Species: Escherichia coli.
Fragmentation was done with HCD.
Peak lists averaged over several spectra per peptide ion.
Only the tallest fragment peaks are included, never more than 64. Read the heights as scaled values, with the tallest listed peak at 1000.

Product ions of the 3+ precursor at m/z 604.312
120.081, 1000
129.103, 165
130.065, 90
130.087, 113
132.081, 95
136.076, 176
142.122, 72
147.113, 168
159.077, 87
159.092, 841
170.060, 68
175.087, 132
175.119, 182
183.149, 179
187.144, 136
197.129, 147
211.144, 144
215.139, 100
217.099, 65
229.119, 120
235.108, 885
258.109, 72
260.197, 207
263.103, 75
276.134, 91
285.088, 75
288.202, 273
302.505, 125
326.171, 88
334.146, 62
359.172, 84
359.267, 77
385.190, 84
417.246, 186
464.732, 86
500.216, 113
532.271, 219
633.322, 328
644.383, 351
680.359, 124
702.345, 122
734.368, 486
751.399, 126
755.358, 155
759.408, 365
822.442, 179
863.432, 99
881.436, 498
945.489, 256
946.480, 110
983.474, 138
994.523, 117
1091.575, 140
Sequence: ITEFGATPLFTTDELR, 0.99
PTMs: none; Calculated mass: 1809.9149 Da; Backbone bonds with an ion: 10 of 15; Protein: 2-methylisocitrate lyase (prpB, P77541); Organism: Escherichia coli; Stretches of unproven order: I1-T2, E3-T7
Assigned peaks: Imm-F = 120.08, y1 = 175.12, int PL-28 = 183.15, a2 = 187.14, b2-18 = 197.13, int PL = 211.14, b2 = 215.14, int FGA = 276.13, y2 = 288.20, b3-18 = 326.17, int EFG = 334.15, y6-17^2 = 359.17, y3 = 417.25, y4 = 532.27, y5 = 633.32, b7-18 = 702.35, y6 = 734.37, y7-18 = 863.43, y7 = 881.44, y8 = 994.52, y9 = 1091.58